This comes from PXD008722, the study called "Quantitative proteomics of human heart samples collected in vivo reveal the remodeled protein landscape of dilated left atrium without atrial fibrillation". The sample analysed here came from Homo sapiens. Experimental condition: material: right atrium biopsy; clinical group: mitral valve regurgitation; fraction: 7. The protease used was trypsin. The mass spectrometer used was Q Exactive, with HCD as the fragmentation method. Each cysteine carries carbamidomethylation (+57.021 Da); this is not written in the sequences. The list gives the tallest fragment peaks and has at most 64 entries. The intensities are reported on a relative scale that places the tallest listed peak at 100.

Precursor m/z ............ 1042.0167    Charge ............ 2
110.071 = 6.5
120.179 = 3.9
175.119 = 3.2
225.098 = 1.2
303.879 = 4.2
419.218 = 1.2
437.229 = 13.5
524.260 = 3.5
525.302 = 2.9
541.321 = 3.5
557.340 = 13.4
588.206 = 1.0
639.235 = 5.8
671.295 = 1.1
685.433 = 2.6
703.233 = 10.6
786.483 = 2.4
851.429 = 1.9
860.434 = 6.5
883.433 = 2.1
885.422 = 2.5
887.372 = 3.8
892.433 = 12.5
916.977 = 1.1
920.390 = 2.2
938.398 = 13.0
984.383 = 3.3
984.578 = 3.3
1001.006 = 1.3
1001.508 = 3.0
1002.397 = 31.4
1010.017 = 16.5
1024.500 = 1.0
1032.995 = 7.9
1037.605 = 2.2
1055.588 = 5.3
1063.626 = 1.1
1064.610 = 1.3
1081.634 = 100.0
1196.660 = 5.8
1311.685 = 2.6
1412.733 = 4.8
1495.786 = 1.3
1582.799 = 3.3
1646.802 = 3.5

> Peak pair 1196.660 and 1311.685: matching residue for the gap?
They sit 115.025 apart, and that matches aspartate (D) (residue mass 115.027).

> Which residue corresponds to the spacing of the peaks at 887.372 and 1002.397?
For a gap of 115.025, the match is aspartate (D), with residue mass 115.027.

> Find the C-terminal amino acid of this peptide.
Residue: arginine (R).

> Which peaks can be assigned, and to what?
175.119 -> y1 +R, 557.340 -> y5, 685.433 -> y6 +K, 786.483 -> y7 +T, 984.578 -> y9 +PT, 1081.634 -> y10 +P, 541.321 -> y10++, 1196.660 -> y11 +D, 1311.685 -> y12 +D, 1412.733 -> y13 +T, 1646.802 -> y15 +SM(+15.99), 892.433 -> y16++ +H, 437.229 -> b3 +WLH, 524.260 -> b4 +S, 671.295 -> b5 +M(+15.99), 887.372 -> b7 +TD, 1002.397 -> b8 +D, 1063.626 -> y10-H2O, 1064.610 -> y10-NH3, 1582.799 -> y15-CH4SO, 860.434 -> y16-CH4SO++, 883.433 -> y16-H2O++, 419.218 -> b3-H2O, 938.398 -> b8-CH4SO, 984.383 -> b8-H2O, 1010.017 -> prec-CH4SO++, 225.098 -> int(HS), 525.302 -> int(PPTTK), 110.071 -> Imm-H

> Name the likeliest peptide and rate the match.
WLHSM(+15.99)TDDPPTTKPLTAR (99%)